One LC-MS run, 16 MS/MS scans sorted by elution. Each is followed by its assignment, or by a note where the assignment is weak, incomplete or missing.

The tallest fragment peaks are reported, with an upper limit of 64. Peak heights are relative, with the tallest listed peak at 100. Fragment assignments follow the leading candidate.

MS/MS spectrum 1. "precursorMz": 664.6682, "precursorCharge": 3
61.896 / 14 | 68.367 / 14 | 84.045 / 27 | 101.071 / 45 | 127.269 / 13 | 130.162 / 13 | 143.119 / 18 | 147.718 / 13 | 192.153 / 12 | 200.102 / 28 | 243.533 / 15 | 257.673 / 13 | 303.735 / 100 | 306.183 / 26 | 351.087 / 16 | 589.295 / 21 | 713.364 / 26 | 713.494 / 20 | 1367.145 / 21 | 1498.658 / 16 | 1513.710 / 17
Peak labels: none
Interpretation: no reliable match

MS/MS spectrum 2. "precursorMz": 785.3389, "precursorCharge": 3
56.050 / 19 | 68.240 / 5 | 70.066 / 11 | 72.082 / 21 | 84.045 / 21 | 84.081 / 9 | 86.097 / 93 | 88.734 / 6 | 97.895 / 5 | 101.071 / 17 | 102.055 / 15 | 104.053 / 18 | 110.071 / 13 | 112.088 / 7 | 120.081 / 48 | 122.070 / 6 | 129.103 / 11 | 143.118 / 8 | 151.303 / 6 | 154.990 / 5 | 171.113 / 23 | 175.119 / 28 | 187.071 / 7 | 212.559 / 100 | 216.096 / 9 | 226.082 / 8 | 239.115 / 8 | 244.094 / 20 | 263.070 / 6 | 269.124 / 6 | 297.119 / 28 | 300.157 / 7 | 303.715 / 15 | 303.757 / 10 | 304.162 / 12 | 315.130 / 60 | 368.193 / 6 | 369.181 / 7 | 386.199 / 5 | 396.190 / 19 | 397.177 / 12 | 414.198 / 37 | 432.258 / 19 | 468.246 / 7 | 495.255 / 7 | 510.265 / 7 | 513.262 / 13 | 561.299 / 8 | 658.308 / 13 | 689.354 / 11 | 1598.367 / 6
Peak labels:
Imm-E-H2O	84.05
Imm-K-NH3	84.08
Imm-L/I	86.10
Imm-Q	101.07
Imm-E	102.06
Imm-M	104.05
Imm-H	110.07
Imm-R-NH3	112.09
Imm-F	120.08
a2	143.12
b2	171.11
y1	175.12
int(GAS)	216.10
int(DGA)	244.09
b3	300.16
y2	304.16
y3	432.26
y4	561.30
y5	689.35
Interpretation: IGETHDGASQMDFM[Oxidation]EQEKER, probability 50%; or IGETHDGASQM[Oxidation]DFMEQEKER, probability 40%
Taxon: Fructobacillus tropaeoli

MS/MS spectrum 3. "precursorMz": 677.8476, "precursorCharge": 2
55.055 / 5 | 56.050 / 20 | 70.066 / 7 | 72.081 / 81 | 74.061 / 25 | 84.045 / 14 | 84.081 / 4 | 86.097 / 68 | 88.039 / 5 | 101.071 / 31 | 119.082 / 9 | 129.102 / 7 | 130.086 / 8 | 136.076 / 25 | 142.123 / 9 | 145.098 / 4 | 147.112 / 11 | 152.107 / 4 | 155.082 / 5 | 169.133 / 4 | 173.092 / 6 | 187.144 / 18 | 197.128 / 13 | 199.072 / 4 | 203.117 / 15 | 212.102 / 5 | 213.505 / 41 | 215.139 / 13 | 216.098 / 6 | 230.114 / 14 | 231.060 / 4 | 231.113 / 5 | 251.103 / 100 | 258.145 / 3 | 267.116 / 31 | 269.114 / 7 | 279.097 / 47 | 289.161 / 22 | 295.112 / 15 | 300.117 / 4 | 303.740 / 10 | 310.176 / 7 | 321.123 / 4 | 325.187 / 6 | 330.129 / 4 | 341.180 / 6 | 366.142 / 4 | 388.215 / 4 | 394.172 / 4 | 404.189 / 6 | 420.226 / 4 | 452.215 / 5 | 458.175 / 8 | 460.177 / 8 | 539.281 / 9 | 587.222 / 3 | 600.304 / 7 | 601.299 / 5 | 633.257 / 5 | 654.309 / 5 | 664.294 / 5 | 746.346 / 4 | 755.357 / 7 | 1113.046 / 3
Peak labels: none
Interpretation: no peptide assigned

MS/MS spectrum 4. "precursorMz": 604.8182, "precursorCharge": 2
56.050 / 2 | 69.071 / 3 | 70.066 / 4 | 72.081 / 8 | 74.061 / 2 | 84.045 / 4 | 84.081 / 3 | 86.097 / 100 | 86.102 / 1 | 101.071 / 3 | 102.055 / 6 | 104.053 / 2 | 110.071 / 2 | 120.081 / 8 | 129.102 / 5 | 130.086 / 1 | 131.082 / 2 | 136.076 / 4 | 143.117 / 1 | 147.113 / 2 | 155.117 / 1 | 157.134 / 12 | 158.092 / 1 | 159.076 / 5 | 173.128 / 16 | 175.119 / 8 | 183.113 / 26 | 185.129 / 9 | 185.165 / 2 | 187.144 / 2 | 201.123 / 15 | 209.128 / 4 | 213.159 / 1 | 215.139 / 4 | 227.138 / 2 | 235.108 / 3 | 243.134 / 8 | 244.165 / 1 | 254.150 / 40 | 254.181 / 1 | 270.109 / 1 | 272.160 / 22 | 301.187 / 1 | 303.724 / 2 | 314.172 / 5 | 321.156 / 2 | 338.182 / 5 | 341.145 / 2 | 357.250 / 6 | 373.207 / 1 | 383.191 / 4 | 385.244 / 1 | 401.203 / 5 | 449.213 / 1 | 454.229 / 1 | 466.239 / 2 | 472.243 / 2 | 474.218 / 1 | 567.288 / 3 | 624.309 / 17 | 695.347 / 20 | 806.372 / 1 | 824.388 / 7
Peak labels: none
Interpretation: not identified

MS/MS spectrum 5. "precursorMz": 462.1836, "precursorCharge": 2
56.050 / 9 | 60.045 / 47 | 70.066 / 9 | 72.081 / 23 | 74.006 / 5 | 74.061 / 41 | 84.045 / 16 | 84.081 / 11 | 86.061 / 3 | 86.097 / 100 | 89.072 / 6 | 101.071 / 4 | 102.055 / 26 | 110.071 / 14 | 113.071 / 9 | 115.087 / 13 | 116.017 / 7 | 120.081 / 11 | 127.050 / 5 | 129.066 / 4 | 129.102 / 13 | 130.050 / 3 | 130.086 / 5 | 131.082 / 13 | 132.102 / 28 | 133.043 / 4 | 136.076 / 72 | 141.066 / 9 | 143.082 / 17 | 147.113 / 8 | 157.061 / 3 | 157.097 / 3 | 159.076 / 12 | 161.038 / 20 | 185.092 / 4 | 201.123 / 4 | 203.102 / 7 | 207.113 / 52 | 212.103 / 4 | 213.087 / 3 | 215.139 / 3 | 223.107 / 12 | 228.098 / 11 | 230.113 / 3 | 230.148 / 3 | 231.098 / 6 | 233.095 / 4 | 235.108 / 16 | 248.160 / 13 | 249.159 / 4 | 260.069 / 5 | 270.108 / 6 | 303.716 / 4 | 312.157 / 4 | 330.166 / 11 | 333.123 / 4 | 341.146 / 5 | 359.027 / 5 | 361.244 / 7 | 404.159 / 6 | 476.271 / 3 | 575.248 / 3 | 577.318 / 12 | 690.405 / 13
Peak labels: none
Interpretation: no confident match

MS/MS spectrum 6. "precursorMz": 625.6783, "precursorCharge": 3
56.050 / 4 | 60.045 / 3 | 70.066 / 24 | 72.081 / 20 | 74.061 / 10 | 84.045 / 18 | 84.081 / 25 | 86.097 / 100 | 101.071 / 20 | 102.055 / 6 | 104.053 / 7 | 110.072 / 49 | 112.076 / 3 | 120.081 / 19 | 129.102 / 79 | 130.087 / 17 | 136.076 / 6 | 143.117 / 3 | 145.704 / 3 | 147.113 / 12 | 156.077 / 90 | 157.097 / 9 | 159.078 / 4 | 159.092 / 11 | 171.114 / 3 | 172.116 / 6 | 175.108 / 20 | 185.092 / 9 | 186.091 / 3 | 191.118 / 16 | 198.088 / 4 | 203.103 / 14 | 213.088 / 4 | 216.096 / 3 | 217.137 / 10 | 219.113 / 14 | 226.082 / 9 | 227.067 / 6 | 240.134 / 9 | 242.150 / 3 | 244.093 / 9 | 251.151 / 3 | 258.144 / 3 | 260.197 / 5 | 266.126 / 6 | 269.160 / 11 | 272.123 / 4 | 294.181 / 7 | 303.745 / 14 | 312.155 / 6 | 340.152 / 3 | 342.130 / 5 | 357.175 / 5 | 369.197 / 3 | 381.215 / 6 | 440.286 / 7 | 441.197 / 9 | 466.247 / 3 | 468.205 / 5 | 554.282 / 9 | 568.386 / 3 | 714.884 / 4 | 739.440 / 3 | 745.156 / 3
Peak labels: none
Interpretation: none found

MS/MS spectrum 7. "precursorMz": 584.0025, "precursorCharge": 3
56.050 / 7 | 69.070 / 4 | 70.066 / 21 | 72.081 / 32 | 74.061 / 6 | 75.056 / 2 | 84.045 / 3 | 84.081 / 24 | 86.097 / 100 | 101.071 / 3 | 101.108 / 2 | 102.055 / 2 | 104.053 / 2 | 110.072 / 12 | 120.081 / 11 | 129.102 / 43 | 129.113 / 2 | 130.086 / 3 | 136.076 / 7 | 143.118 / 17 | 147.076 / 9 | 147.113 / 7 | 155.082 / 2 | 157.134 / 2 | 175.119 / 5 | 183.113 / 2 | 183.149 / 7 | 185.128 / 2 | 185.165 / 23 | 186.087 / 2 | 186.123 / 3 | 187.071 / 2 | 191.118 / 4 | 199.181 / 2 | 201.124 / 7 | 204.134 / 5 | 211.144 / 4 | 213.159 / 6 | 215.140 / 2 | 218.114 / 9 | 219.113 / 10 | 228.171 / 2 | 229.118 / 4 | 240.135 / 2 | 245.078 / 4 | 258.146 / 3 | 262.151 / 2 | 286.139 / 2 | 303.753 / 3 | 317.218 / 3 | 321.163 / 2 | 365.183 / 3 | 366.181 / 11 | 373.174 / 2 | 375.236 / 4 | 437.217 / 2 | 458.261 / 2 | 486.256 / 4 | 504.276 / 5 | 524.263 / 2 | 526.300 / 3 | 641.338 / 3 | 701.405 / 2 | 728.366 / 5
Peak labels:
Imm-P	70.07
Imm-V	72.08
Imm-E-H2O	84.05
Imm-K-NH3	84.08
Imm-L/I	86.10
Imm-K	101.11
Imm-E	102.06
Imm-H	110.07
Imm-R	129.11
y1	175.12
int(LS-H2O)	183.11
int(LP-CO)	183.15
a2	185.17
int(LS)	201.12
int(LP)	211.14
b2	213.16
int(VK)	228.17
int(DL)	229.12
int(KE-H2O)	240.14
int(ED)	245.08
int(KE)	258.15
y2	262.15
int(KED)	373.17
y3	375.24
int(KEDL)	486.26
y4	504.28
y9^2	526.30
y5	641.34
y6	728.37
Interpretation: IVKEDLPILSHEISR picked at isotope +1, probability 80%

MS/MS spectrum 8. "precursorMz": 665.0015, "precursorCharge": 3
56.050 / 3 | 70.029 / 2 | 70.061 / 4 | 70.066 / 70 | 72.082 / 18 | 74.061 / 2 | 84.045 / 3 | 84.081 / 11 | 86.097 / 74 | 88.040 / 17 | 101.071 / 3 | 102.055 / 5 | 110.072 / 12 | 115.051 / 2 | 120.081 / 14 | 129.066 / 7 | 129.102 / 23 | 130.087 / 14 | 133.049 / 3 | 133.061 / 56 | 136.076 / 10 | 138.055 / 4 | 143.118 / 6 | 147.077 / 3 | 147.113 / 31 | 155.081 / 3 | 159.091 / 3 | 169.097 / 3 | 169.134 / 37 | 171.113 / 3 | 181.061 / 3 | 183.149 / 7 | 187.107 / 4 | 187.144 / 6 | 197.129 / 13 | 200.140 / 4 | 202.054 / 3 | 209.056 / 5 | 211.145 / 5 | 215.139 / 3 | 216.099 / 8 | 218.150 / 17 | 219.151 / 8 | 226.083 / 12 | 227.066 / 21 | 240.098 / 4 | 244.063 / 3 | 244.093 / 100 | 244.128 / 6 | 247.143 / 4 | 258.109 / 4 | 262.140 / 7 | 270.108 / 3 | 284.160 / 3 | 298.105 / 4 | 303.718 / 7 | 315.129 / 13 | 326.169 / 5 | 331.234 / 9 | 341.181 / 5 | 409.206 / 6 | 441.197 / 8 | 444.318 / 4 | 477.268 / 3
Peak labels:
Imm-P	70.07
y1^2	74.06
Imm-E-H2O	84.05
Imm-K-NH3	84.08
Imm-L/I	86.10
a1	88.04
Imm-Q	101.07
Imm-E	102.06
Imm-H	110.07
y1-H2O	129.10
y1-NH3	130.09
y1	147.11
int(AP)	169.10
int(PL-CO)	183.15
int(LT-CO)	187.14
int(LT-H2O)	197.13
y2-H2O	200.14
int(PL)	211.15
int(LT)	215.14
a2	216.10
y2	218.15
b2-H2O	226.08
b2-NH3	227.07
b2	244.09
b3-NH3	298.11
b3	315.13
int(PLD)	326.17
y3	331.23
int(PLDD)	441.20
y4	444.32
Interpretation: DQAPLDDQHLTADELLAK, probability 80%

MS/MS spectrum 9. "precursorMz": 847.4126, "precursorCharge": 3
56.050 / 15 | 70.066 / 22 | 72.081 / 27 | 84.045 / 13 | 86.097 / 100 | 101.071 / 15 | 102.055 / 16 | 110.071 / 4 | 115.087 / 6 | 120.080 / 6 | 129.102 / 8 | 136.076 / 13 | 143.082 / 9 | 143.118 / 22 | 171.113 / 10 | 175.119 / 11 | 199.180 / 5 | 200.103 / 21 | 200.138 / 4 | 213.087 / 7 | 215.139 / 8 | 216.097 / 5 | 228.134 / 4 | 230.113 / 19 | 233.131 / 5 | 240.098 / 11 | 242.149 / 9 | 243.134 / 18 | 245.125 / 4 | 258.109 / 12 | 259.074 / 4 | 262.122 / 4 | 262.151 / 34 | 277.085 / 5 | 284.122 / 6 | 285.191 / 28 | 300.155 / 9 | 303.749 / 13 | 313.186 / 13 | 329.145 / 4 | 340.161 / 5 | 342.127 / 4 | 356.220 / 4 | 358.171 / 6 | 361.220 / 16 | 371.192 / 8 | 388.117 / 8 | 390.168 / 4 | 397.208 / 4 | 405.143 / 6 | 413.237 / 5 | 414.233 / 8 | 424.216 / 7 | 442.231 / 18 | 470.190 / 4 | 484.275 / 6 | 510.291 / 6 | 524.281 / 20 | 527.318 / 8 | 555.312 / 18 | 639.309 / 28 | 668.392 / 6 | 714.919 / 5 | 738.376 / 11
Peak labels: none
Interpretation: not identified

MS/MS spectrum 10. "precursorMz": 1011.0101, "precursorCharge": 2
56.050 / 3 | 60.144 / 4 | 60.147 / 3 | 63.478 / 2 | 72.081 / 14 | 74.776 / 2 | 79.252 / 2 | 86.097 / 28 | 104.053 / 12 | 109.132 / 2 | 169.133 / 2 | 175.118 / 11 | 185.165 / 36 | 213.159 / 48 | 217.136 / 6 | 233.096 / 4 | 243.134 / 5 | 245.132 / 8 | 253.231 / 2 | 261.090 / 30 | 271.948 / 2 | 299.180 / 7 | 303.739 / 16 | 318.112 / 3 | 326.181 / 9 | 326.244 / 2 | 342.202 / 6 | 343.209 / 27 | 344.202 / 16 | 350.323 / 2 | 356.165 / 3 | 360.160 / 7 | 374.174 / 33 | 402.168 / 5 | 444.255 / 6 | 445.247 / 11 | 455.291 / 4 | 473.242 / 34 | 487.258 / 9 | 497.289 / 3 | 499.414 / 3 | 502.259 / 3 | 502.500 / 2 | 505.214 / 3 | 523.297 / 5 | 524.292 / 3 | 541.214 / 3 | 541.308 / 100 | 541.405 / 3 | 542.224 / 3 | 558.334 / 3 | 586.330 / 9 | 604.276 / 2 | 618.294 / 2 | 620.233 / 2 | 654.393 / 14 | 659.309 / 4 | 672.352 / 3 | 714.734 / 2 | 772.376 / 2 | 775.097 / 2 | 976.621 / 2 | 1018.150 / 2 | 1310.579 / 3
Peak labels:
Imm-V	72.08
Imm-L/I	86.10
Imm-M	104.05
y1	175.12
a2	185.17
b2	213.16
int(IM-CO)	217.14
int(ME-CO)	233.10
int(EL)	243.13
int(IM)	245.13
int(ME)	261.09
int(MDA)	318.11
y3-NH3	326.18
y3	343.21
b3	344.20
int(IME-H2O)	356.17
int(LMD)	360.16
int(IME)	374.17
y4	444.26
a4	445.25
b4	473.24
int(IMEL)	487.26
int(MELM)	505.21
y5-H2O	523.30
y5	541.31
a5	558.33
b5	586.33
y6	654.39
Interpretation: VIMELMDAVDSYIPTPAR, probability 99%
Explained intensity: 81%
Bonds covered: 9 of 17
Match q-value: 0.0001
Taxon: Fructobacillus tropaeoli

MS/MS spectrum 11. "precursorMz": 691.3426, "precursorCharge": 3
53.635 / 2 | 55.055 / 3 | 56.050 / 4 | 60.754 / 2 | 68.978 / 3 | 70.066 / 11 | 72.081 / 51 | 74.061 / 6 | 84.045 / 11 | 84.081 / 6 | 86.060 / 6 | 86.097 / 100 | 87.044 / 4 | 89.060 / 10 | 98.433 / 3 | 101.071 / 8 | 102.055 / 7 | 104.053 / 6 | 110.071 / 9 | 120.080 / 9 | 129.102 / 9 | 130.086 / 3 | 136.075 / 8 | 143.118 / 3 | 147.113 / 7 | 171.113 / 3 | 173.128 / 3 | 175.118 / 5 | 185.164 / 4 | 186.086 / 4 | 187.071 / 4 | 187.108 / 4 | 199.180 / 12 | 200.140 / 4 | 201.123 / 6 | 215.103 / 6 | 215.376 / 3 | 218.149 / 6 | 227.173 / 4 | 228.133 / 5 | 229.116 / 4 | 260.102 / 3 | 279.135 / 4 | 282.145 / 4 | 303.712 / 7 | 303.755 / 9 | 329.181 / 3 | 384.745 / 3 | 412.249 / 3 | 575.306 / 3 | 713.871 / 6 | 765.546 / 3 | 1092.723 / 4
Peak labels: none
Interpretation: unassigned

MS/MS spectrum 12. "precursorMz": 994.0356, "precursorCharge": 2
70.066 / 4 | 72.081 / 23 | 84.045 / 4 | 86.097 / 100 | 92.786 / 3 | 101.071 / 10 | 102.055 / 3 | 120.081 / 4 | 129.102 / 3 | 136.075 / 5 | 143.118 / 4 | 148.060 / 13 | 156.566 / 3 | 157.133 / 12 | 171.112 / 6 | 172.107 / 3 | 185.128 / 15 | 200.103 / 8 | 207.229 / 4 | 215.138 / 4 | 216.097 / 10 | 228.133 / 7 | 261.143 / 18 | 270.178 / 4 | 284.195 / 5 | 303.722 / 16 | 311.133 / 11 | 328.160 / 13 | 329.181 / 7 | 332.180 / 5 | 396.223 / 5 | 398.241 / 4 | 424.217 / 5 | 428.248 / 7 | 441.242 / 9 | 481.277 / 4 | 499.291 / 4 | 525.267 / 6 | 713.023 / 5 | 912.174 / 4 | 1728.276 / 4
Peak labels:
Imm-V	72.08
Imm-E-H2O	84.05
Imm-L/I	86.10
a1	101.07
Imm-E	102.06
int(GL-CO)	143.12
y1	148.06
int(AL-CO)	157.13
int(GL)	171.11
a2	172.11
int(AL)	185.13
b2	200.10
int(IT)	215.14
int(TGG)	216.10
int(GGL)	228.13
y2	261.14
int(GLV)	270.18
int(LVA)	284.20
b3-NH3	311.13
b3	328.16
int(ITGG)	329.18
y3	332.18
b4-NH3	424.22
b4	441.24
b5-NH3	525.27
Interpretation: QAQITTEITEITGGLVALE, probability 90%
Explained intensity: 79%
Bonds covered: 6 of 18
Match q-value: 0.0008
Taxon: Fructobacillus tropaeoli

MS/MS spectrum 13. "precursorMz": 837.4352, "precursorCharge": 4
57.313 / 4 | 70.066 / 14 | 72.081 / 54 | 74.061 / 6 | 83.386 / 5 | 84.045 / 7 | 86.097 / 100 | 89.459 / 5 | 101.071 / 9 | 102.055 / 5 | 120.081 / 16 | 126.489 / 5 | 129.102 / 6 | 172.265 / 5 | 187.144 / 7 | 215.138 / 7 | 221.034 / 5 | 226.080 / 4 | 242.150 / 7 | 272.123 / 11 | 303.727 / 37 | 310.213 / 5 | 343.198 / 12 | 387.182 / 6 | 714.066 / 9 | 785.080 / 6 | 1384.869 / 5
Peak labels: none
Interpretation: unidentified

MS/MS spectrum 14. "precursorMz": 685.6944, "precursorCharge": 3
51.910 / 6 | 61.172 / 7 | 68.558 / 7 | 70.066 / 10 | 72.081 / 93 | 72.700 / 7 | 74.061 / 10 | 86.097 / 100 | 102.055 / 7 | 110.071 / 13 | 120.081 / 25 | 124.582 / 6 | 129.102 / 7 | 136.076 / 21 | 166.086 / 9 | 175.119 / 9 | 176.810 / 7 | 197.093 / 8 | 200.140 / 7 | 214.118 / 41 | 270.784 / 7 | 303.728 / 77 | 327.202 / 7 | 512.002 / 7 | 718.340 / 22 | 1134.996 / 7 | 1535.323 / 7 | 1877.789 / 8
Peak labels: none
Interpretation: unidentified

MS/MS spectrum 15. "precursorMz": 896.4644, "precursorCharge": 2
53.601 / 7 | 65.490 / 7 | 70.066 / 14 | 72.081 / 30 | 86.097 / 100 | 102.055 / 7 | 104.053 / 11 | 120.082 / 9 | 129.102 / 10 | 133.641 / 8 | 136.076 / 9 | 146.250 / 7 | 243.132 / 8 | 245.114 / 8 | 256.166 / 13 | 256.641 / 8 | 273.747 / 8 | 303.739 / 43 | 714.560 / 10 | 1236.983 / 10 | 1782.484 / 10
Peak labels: none
Interpretation: none found

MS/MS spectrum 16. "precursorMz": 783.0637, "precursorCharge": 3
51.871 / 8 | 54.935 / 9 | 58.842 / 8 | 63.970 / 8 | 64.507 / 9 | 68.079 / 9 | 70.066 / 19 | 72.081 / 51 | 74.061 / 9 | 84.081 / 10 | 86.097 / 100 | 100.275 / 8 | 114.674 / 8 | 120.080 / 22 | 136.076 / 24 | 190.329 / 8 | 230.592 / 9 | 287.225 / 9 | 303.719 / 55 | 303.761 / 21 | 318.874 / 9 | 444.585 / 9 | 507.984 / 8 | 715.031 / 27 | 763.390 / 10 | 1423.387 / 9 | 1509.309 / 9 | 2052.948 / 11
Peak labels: none
Interpretation: unidentified

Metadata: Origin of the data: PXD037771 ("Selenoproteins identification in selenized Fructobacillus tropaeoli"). Source organism: Fructobacillus tropaeoli. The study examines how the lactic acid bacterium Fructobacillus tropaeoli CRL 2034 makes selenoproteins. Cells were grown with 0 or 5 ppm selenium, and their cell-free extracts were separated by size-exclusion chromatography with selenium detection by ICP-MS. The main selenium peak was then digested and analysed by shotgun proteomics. Conditions of this sample: strain: CRL 2034; material: cell-free extract; medium: MRSf; time: 24 h growth; extract: size-exclusion chromatography selenium peak fraction, trypsin digest. The proteins underwent trypsin digestion. Acquisition: HCD on Q Exactive HF.